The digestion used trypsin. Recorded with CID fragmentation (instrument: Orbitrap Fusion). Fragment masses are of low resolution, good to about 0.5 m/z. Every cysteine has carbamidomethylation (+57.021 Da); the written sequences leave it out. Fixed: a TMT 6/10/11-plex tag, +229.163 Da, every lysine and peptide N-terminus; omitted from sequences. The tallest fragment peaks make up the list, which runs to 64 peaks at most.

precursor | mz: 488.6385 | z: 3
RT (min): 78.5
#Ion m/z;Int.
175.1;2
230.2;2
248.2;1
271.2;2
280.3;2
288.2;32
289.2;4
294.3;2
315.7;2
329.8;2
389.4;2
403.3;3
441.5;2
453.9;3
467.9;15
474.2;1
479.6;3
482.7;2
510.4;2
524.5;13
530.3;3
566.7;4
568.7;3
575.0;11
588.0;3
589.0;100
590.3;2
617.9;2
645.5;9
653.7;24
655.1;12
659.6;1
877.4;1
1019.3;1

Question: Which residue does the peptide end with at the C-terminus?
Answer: Residue: arginine (R).

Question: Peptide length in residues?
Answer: A total of 8 residues.

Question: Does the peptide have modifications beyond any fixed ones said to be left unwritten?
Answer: Negative.

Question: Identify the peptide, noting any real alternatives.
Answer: KAFEIELR
Confidence: 0.99
Other contenders: nothing close

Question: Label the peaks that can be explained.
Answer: 175.1 [y1], 288.2 [y2], 530.3 [y4], 403.3 [b3(2+)], 467.9 [b4(2+)], 524.5 [b5(2+)], 589.0 [b6(2+)], 645.5 [b7(2+)], 271.2 [y2-NH3]

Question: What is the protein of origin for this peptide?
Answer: PDZ domain-containing protein GIPC2 (GIPC2, Q8TF65), residues 200 to 207.

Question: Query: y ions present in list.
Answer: y1, y2 and y4.